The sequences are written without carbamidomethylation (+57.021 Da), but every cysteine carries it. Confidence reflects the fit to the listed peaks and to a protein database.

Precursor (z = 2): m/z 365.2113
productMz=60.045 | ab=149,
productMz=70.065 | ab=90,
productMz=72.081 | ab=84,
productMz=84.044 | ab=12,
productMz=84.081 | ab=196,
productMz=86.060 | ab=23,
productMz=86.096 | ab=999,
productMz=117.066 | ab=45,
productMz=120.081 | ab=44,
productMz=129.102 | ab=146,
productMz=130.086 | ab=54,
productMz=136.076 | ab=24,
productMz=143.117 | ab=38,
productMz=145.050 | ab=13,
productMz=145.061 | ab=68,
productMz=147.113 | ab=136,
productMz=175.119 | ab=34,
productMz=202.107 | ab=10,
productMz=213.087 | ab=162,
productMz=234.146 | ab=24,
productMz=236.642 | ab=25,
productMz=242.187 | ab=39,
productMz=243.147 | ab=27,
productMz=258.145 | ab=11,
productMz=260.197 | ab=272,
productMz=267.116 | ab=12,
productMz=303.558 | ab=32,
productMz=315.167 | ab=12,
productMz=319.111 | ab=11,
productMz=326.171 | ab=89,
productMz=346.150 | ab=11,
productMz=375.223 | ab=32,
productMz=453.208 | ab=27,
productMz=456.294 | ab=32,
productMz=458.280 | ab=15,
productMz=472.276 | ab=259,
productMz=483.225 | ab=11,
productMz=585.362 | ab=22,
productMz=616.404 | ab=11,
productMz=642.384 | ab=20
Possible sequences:
1) SGLPDLK | 99%
Modifications: none
Molecular formula: C32H56N8O11
Mass error: +1.6 ppm
Backbone bonds with an ion: 6 of 6
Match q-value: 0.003
Organism: Homo sapiens
Cleavage: one end was not made by the enzyme
Stretches of unproven order: none
Annotated peaks:
- 60.05: a1
- 70.07: immonium P
- 84.08: immonium K-NH3
- 86.10: immonium L/I
- 117.07: a2
- 129.10: y1-H2O
- 130.09: y1-NH3
- 145.06: b2
- 147.11: y1
- 213.09: int(PD)
- 236.64: y4++
- 242.19: y2-H2O
- 258.15: b3
- 260.20: y2
- 326.17: int(LPD)
- 375.22: y3
- 472.28: y4
- 585.36: y5
- 642.38: y6

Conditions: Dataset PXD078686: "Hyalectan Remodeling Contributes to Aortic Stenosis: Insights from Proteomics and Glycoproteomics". Species sampled: Homo sapiens. Sample details: material: aortic valve leaflet; extract: 4 M guanidine hydrochloride extract (core matrisome), deglycosylated. Cleaved with trypsin. Which instrument and fragmentation? Q Exactive HF and HCD.